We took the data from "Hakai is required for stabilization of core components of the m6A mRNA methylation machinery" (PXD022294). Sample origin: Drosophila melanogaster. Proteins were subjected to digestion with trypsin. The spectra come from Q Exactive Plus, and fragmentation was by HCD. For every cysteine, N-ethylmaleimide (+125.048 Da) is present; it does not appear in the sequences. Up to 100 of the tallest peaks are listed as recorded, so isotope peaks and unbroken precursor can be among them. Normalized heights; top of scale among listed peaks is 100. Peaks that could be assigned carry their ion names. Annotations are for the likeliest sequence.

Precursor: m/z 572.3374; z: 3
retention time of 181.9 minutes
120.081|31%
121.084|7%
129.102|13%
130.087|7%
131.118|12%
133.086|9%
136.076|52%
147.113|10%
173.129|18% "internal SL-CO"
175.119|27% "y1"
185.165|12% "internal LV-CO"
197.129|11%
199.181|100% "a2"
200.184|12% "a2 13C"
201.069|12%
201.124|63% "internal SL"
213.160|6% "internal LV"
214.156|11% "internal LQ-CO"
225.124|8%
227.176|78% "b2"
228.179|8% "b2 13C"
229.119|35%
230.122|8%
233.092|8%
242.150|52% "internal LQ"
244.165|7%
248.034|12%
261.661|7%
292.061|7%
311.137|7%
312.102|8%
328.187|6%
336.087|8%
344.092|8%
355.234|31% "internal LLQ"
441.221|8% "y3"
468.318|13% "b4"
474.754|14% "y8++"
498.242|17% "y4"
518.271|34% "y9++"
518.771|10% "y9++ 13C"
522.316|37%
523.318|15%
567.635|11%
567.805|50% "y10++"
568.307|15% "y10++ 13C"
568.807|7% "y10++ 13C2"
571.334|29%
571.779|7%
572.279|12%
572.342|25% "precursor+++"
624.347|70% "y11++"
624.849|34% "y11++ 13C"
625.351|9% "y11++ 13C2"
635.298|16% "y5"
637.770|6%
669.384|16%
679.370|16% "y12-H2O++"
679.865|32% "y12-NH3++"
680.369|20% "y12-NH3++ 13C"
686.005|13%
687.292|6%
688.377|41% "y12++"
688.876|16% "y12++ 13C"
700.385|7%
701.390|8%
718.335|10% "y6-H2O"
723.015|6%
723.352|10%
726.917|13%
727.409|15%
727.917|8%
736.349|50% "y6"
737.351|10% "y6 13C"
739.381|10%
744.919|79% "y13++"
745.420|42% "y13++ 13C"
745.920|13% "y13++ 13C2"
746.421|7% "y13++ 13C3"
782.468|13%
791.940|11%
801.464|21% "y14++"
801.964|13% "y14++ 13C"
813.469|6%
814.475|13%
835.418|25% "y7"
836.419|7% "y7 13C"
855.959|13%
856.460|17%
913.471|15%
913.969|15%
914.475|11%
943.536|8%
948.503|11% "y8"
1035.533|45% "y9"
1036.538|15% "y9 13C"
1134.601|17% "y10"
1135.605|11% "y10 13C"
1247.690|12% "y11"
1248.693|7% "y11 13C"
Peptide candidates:
1. ILLQLVSLVTHGHER - 99%
Mods: none; Chemical formula: C77H131N23O21; Precursor mass error: +0.8 ppm; Intensity explained: 66%; Cleavages seen: 13 of 14; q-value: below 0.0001; Protein: Shattered (shtd, Q9VXV3); Order not fixed by the main ion series: H13-E14